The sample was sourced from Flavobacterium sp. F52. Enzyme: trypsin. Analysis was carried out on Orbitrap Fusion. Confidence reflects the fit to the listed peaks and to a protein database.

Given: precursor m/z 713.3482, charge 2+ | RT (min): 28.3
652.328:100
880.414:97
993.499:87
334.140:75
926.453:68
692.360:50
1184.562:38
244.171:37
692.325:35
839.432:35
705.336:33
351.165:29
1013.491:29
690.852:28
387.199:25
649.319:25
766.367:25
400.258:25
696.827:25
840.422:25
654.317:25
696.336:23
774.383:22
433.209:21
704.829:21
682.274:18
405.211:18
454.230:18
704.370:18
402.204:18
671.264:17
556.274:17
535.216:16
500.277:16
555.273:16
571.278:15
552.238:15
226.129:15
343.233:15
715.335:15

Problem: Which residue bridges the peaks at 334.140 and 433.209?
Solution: gap=99.069; residue=valine (V); residue mass=99.068

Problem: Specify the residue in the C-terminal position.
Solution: K = lysine.

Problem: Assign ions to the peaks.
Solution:
b3 334.140
a4 405.211
b4 433.209
y4 454.230
y5 555.273
y6 652.328
prec-17(2+) 704.829
prec-17(2+) isotope 705.336
y7 766.367
b7 774.383
y8 880.414
y9 993.499

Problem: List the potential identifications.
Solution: ADFVLNNPTYSGK (0.90)
Another precursor seems to contribute: ELGNSSFYEGVPK, charge 2, m/z 713.84; its peaks: y3 343.233, y4 400.258, y6 692.360, y7 839.432, y9 1013.491, y11 1184.562